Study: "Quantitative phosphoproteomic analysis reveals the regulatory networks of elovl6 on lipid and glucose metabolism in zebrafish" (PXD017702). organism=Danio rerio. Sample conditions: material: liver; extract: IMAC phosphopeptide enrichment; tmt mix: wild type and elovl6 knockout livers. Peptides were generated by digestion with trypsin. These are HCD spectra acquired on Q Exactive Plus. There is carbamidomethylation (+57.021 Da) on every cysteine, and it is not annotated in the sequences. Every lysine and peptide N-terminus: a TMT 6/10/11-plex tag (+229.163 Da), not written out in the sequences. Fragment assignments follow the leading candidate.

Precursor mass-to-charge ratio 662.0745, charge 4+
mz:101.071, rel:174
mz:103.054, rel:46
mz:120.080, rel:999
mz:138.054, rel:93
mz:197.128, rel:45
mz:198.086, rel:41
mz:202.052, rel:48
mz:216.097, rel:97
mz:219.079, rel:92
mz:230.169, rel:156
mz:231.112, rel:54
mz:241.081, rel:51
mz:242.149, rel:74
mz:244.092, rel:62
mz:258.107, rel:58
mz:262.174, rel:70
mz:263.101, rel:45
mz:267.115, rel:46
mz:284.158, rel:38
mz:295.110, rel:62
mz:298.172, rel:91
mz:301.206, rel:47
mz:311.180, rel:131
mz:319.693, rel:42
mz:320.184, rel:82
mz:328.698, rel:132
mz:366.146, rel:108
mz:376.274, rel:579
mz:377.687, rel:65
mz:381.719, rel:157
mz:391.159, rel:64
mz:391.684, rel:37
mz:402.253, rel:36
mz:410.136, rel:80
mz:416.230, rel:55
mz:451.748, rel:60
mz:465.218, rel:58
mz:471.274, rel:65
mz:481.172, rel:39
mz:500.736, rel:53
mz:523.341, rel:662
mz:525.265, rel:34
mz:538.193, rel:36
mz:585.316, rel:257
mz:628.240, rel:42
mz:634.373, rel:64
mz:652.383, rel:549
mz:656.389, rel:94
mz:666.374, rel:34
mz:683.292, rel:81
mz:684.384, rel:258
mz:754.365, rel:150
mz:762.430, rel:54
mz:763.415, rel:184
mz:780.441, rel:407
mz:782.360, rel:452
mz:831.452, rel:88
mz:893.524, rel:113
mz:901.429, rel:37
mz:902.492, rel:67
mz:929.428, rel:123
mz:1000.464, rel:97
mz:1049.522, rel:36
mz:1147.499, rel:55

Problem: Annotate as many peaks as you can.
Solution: 101.071 -> immonium Q; 120.080 -> immonium F; 198.086 -> QS-H2O internal; 216.097 -> QS internal; 219.079 -> AM(ox) internal; 230.169 -> cleaved tag; 242.149 -> QI internal; 244.092 -> DQ internal; 258.107 -> QE internal; 262.174 -> y2²⁺; 263.101 -> FD internal; 267.115 -> M(ox)F-CO internal; 295.110 -> M(ox)F internal; 301.206 -> b1; 366.146 -> FAM(ox) internal; 376.274 -> y1; 381.719 -> y4-H2O²⁺; 391.159 -> FDQ internal; 402.253 -> b2; 410.136 -> M(ox)FD internal; 465.218 -> VFAM(ox) internal; 471.274 -> b3-H3PO4; 481.172 -> AM(ox)FD internal; 523.341 -> y2; 538.193 -> M(ox)FDQ internal; 585.316 -> b4-H3PO4; 634.373 -> y3-H2O; 652.383 -> y3; 683.292 -> b4; 684.384 -> b5-H3PO4; 754.365 -> a5; 762.430 -> y4-H2O; 763.415 -> y4-NH3; 780.441 -> y4; 782.360 -> b5; 831.452 -> b6-H3PO4; 893.524 -> y5; 901.429 -> a6; 902.492 -> b7-H3PO4; 929.428 -> b6; 1000.464 -> b7; 1049.522 -> b8-H3PO4; 1147.499 -> b8

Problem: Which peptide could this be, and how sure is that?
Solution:
#1 ATS(ph)NVFAM(ox)FDQSQIQEFK [95%]

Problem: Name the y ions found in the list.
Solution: y1, y2, y3, y4 and y5.

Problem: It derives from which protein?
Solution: Uncharacterized protein isoform X1 (myl9a, A0AC58IJP4), residues 19 to 36 (other genes whose proteins hold it: 3).